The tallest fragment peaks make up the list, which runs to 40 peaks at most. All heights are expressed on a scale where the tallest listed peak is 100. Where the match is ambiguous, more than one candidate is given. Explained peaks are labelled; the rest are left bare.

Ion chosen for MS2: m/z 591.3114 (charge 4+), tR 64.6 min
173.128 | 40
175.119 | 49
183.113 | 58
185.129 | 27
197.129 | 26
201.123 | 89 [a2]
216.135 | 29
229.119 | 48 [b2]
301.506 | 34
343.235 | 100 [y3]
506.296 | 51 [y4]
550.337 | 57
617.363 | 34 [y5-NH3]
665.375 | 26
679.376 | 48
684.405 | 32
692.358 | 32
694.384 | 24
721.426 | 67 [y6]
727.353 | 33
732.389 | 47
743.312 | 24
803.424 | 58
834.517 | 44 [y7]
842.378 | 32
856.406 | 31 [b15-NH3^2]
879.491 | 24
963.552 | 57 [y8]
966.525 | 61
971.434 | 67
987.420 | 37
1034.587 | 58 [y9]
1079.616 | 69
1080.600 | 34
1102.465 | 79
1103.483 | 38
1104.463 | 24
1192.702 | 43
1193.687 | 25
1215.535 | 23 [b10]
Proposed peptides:
  IDLNRPMDEMLAELSKYPVK: 0.90
PTMs: none
Chemical formula: C104H172N26O32S2
Monoisotopic mass: 2361.2072 Da
Error: +3.9 ppm
Explained intensity: 34%
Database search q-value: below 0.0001

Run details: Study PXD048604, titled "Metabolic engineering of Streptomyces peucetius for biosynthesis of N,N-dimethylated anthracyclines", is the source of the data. Organism of origin: Streptomyces peucetius subsp. caesius. The digesting enzyme was trypsin. Fragmentation: HCD; instrument: Q Exactive HF.